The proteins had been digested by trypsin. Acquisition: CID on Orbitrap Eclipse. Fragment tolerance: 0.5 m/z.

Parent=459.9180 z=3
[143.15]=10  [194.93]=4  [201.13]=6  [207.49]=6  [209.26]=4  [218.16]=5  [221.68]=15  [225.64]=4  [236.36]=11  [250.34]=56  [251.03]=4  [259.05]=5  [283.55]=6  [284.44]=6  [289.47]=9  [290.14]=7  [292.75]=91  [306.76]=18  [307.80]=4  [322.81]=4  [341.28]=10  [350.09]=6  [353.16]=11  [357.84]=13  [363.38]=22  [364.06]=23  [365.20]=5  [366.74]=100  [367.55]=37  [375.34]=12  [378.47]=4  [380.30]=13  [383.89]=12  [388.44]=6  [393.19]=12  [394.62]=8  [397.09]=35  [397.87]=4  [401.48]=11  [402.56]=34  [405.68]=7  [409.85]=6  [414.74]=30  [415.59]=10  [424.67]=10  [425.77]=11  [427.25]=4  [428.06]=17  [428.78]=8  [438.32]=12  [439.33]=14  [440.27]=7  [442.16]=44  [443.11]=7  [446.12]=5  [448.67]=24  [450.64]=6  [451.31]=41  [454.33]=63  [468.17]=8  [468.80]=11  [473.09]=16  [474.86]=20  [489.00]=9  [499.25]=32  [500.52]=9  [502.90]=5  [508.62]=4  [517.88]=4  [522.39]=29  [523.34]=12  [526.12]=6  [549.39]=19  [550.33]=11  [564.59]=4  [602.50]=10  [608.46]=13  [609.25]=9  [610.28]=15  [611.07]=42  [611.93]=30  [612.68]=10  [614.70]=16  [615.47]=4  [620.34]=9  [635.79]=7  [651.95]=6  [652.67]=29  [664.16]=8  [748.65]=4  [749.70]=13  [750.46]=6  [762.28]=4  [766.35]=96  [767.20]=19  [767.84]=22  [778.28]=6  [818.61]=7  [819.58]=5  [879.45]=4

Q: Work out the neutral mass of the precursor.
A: 1376.732 Da, calculated as (m/z − 1.00728) × 3.

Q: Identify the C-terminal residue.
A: Arginine (R)

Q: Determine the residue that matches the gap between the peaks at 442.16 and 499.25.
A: The gap is 57.09, which matches glycine (G), residue mass 57.02.

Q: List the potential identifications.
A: (+304.21)-HGINCFINR 0.99

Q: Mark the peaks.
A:
- 549.39: y4
- 766.35: y6
- 383.89: y6 2+
- 879.45: y7
- 468.80: y8 2+
- 442.16: b1
- 221.68: b1 2+
- 499.25: b2
- 250.34: b2 2+
- 306.76: b3 2+
- 489.00: b6 2+
- 602.50: b8 2+
- 443.11: b1 13C
- 767.20: y6 13C

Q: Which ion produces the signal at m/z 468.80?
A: You are looking at y8 2+ at m/z 468.80, which corresponds to the last 8 residues (GINCFINR), charge 2+.